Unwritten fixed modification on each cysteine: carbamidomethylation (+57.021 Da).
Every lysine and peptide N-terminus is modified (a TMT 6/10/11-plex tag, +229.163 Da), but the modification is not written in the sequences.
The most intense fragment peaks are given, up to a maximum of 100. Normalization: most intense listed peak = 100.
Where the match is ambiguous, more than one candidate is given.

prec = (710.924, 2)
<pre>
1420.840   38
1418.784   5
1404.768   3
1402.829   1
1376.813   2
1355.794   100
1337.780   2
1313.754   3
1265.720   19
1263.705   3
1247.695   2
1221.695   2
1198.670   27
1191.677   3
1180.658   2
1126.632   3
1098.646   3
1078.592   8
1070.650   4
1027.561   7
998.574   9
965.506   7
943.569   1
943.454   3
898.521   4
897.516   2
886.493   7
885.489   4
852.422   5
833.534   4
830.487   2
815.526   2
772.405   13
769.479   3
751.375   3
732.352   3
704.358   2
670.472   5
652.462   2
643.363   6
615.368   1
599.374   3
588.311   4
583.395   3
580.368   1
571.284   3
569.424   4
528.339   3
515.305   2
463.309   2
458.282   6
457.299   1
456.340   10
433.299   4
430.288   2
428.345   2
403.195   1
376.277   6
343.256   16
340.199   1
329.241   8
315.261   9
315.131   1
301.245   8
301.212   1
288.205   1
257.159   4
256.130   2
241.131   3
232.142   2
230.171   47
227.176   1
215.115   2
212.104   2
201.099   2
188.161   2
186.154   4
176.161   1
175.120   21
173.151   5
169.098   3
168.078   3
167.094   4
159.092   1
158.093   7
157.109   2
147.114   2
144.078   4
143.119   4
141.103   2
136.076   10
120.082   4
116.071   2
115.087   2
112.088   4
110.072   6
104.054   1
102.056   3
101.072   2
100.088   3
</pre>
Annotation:
mz,ion
175.120,y1
232.142,y2
588.311,y6
751.375,y7
852.422,y8
965.506,y9
1078.592,y10
343.256,b1
456.340,b2
569.424,b3
670.472,b4
833.534,b5
157.109,y1-18
158.093,y1-17
215.115,y2-17
403.195,y4-17
571.284,y6-17
652.462,b4-18
815.526,b5-18
1070.650,b8-18
315.261,a1
428.345,a2
1420.840,parent
256.130,internal PAS
112.088,immonium R-17
136.076,immonium Y
230.171,tag ion
Assignment: LIITYPASTGR [99%]
Mods: only the fixed ones
Molecular formula: C62[13C]4H110N15[15N]O18
Intensity explained: 38%
Measured neutral mass: 1419.833 Da
Residues the ladder does not order: P6-T9

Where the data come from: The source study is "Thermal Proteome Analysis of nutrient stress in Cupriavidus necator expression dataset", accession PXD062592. The specimen is from Cupriavidus necator H16. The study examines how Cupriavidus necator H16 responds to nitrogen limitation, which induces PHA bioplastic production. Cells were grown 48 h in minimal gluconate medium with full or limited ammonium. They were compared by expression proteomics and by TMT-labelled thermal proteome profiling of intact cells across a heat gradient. Sample conditions: strain: H16; material: cells. The enzyme used for digestion was trypsin. Note that the instrument was Q Exactive. Charge deconvolution was applied to those fragments whose charge was readable.